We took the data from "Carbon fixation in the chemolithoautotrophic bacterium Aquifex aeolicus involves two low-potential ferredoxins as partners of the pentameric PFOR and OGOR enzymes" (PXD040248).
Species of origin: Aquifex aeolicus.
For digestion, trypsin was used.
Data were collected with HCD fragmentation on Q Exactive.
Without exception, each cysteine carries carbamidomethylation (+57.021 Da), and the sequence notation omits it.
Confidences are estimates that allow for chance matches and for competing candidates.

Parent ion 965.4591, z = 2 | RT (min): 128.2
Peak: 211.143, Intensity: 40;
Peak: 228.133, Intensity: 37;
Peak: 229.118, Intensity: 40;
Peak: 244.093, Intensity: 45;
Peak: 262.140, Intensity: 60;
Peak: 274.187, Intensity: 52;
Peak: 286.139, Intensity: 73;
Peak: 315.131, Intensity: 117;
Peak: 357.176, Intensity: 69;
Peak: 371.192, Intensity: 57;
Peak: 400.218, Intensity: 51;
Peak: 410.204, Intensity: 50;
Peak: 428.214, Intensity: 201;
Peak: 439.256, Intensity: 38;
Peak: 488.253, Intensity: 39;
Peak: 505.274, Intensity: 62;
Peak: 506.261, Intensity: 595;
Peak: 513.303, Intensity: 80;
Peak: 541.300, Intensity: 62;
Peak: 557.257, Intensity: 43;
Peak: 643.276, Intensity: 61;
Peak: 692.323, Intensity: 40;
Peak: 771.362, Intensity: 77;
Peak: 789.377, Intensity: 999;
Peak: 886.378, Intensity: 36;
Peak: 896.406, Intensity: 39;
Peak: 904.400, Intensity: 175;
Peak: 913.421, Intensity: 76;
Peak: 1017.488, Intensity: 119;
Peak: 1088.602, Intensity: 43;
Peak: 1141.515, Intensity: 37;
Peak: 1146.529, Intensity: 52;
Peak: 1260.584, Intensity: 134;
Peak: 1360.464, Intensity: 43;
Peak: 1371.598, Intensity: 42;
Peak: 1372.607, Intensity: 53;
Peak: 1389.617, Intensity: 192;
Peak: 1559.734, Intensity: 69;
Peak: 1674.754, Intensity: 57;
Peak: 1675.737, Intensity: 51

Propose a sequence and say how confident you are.
AAIDGIENEIDPGEPFDK
Confidence in the match: 99%
Alternatives: none

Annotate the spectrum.
  229.12 internal ID
  244.09 internal EN
  262.14 y2
  286.14 internal IDG
  357.18 internal IEN
  371.19 b4
  400.22 a5
  410.20 b5-H2O
  428.21 b5
  488.25 y4-H2O
  506.26 y4
  513.30 a6
  541.30 b6
  643.28 internal PGEPFD
  692.32 y6
  771.36 y7-H2O
  789.38 y7
  896.41 b9-NH3
  904.40 y8
  913.42 b9
  1017.49 y9
  1146.53 y10
  1260.58 y11
  1371.60 y12-H2O
  1372.61 y12-H2O 13C
  1389.62 y12
  1559.73 y14
  1674.75 y15